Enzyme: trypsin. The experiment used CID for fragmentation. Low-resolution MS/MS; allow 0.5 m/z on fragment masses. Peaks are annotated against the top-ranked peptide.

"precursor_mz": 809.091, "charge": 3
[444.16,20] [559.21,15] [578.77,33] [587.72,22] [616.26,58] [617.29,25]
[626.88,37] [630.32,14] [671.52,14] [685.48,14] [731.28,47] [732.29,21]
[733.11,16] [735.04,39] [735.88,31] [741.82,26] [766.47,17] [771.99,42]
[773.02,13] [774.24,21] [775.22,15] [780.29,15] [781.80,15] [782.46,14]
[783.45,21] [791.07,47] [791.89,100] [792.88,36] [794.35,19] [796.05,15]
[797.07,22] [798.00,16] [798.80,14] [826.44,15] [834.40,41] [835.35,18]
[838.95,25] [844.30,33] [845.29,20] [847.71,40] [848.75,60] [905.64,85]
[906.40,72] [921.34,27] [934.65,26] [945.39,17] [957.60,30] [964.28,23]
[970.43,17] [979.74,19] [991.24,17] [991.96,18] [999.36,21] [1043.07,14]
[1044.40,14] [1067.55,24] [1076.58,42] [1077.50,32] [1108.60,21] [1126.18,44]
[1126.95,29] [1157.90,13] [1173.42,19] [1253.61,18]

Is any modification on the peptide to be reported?
Affirmative: oxidation on M2.

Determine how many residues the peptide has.
21 residues in total.

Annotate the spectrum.
y4+ (444.16); y5+ +D (559.21); y6+ +G (616.26); y7+ +D (731.28); y8+ +I (844.30); y9+ +L (957.60); y11++ +VV (578.77); y12++ +P (626.88); b9+ (1173.42); b11++ +PV (685.48); b12++ +V (735.04); b13++ +L (791.89); b14++ +I (847.71); b15++ +D (905.64); b17++ +GD (991.96); b19++ +GI (1076.58); b20++ +V (1126.18); y8-H2O+ (826.44); b13-H2O++ (782.46); b14-H2O++ (838.95); b19-H2O++ (1067.55); y6+ isotope (617.29); y7+ isotope (732.29); y8+ isotope (845.29)

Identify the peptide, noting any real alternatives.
{"RM(ox)PTFFETFPVVLIDGDGIVR": 0.99}